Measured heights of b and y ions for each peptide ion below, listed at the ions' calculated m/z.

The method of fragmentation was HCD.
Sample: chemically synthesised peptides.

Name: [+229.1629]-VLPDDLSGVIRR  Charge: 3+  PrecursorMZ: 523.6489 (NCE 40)
[175.119 17] <y1>
[300.701 4] <y5++>
[329.239 74] <b1>
[344.217 64] <y6++>
[400.759 72] <y7++>
[442.323 100] <b2>
[458.272 29] <y8++>
[543.373 4] <y4>
[564.312 21] <y10++>
[620.854 8] <y11++>
[654.402 39] <b4>
[687.426 7] <y6>
[769.429 80] <b5>
[800.510 4] <y7>
[915.537 5] <y8>
[1127.617 5] <y10>

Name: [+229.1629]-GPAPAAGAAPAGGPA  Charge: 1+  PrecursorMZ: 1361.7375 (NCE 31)
[455.282 34] <b3>
[469.241 29] <y6>
[540.278 24] <y7>
[611.315 7] <y8>
[623.371 21] <b5>
[694.409 23] <b6>
[751.430 42] <b7>
[822.467 97] <b8>
[893.504 100] <b9>
[907.463 21] <y12>
[1061.594 16] <b11>
[1075.553 10] <y14>
[1175.637 18] <b13>

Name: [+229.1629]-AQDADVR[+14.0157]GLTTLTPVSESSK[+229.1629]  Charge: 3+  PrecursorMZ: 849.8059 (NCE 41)
[301.207 34] <b1>
[376.276 34] <y1>
[429.266 16] <b2>
[463.308 24] <y2>
[481.771 3] <y7++>
[500.275 2] <b7++>
[528.785 2] <b8++>
[544.293 59] <b3>
[550.340 42] <y3>
[585.327 2] <b9++>
[615.330 12] <b4>
[635.851 3] <b10++>
[679.382 13] <y4>
[686.375 11] <b11++>
[730.357 100] <b5>
[742.917 6] <b12++>
[766.414 37] <y5>
[793.441 7] <b13++>
[829.425 14] <b6>
[841.967 2] <b14++>
[865.483 9] <y6>
[891.502 3] <b15++>
[909.530 22] <y15++>
[935.018 1] <b16++>
[962.536 35] <y7>
[999.542 2] <b7>
[1002.562 3] <y17++>
[1063.583 8] <y8>
[1176.667 3] <y9>
[1277.715 2] <y10>
[1378.763 1] <y11>
[1585.875 2] <b13>

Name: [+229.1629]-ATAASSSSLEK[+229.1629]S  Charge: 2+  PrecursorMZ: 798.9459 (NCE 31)
[301.207 50] <b1>
[402.255 38] <b2>
[463.308 50] <y2>
[473.292 44] <b3>
[544.329 44] <b4>
[592.350 19] <y3>
[631.361 25] <b5>
[705.434 12] <y4>
[718.393 19] <b6>
[746.425 100] <b11++>
[792.466 19] <y5>
[805.425 12] <b7>
[879.498 19] <y6>
[892.457 12] <b8>
[966.531 38] <y7>
[1005.541 12] <b9>
[1053.562 38] <y8>
[1124.600 25] <y9>
[1134.584 31] <b10>
[1195.637 25] <y10>
[1296.684 31] <y11>

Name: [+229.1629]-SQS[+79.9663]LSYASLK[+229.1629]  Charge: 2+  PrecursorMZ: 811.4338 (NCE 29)
[317.202 45] <b1>
[376.276 100] <y1>
[445.261 46] <b2>
[489.360 34] <y2>
[576.392 64] <y3>
[612.259 3] <b3>
[647.429 53] <y4>
[810.492 46] <y5>
[897.524 62] <y6>
[1010.608 52] <y7>
[1046.476 11] <b7>
[1177.607 7] <y8>

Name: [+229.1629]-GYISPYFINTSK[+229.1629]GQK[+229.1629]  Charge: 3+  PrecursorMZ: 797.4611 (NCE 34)
[287.192 41] <b1>
[376.276 40] <y1>
[450.255 100] <b2>
[459.810 7] <y4++>
[503.326 12] <y5++>
[504.334 9] <y2>
[553.850 10] <y6++>
[561.356 46] <y3>
[563.339 72] <b3>
[610.872 17] <y7++>
[650.371 89] <b4>
[667.414 13] <y8++>
[740.948 10] <y9++>
[747.424 7] <b5>
[822.480 3] <y10++>
[871.006 27] <y11++>
[910.487 54] <b6>
[914.522 20] <y12++>
[915.514 9] <b12++>
[918.614 12] <y4>
[944.024 3] <b13++>
[971.064 4] <y13++>
[1005.646 21] <y5>
[1008.054 4] <b14++>
[1057.556 37] <b7>
[1106.693 17] <y6>
[1170.640 14] <b8>
[1220.736 29] <y7>
[1284.683 7] <b9>
[1333.820 13] <y8>
[1385.730 3] <b10>
[1480.889 8] <y9>
[1643.952 4] <y10>
[1741.005 10] <y11>
[1828.037 4] <y12>

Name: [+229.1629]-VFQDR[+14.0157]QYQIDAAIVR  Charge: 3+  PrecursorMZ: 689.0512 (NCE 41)
[175.119 100] <y1>
[274.187 15] <y2>
[329.239 41] <b1>
[387.271 7] <y3>
[445.258 11] <b5++>
[458.309 10] <y4>
[476.307 24] <b2>
[509.288 7] <b6++>
[529.346 93] <y5>
[590.819 10] <b7++>
[604.366 17] <b3>
[644.373 25] <y6>
[654.849 26] <b8++>
[673.881 16] <y11++>
[711.391 6] <b9++>
[719.393 39] <b4>
[757.457 20] <y7>
[768.904 83] <b10++>
[804.423 32] <b11++>
[839.941 18] <b12++>
[868.958 6] <y14++>
[885.515 18] <y8>
[946.017 6] <b14++>
[1048.579 17] <y9>
[1176.637 10] <y10>
[1308.690 2] <b8>

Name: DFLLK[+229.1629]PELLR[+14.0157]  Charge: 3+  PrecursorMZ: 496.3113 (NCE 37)
[189.135 22] <y1>
[263.103 56] <b2>
[302.219 3] <y2>
[321.203 10] <y5++>
[376.187 13] <b3>
[415.303 14] <y3>
[499.832 36] <y6++>
[544.345 8] <y4>
[556.374 28] <y7++>
[612.916 20] <y8++>
[641.398 100] <y5>
[846.529 2] <b5>